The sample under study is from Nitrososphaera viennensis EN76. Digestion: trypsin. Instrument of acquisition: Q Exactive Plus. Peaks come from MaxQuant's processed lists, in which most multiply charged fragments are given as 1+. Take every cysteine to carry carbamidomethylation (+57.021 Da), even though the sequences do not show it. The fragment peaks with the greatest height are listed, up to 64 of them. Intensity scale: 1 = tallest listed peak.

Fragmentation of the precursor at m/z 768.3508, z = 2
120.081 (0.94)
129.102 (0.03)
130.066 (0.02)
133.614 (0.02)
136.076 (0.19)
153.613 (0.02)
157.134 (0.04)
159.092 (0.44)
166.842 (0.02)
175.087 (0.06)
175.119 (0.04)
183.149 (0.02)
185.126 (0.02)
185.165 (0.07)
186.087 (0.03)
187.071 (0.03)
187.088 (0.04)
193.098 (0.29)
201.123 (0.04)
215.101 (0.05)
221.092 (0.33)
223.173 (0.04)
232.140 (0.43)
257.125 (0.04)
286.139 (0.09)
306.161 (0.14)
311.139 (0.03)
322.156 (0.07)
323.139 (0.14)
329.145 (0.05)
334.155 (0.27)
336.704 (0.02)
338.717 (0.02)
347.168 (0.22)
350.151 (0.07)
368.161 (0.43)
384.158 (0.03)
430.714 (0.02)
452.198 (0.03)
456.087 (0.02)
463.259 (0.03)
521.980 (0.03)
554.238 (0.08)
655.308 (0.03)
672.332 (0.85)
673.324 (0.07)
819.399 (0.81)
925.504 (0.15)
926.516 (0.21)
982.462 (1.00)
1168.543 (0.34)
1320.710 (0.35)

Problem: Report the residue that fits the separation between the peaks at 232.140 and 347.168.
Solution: The separation is 115.028, consistent with aspartate (D) at residue mass 115.027.

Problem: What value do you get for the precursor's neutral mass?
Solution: 1534.687 Da, calculated as (m/z − 1.00728) × 2.

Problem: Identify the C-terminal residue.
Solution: Arginine, R.

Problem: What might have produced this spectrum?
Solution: GYFWYFPLDDGR
Assignment confidence: confident

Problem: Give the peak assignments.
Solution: immonium F 120.08, immonium Y 136.08, immonium W 159.09, y1+ 175.12, a2+ 193.10, b2+ 221.09, y2+ 232.14, int(FW-CO) 306.16, int(YF) 311.14, int(FW) 334.16, y3+ 347.17, b3-H2O+ 350.15, b3+ 368.16, b4+ 554.24, y6-NH3+ 655.31, y6+ 672.33, y7+ 819.40, y8+ 982.46, y9+ 1168.54

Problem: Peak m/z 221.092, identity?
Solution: m/z 221.092 is labelled b2+, which refers to the first 2 residues (GY), charge 1+.

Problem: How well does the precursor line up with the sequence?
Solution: The m/z calculates to 768.3513, so the error is -0.7 ppm.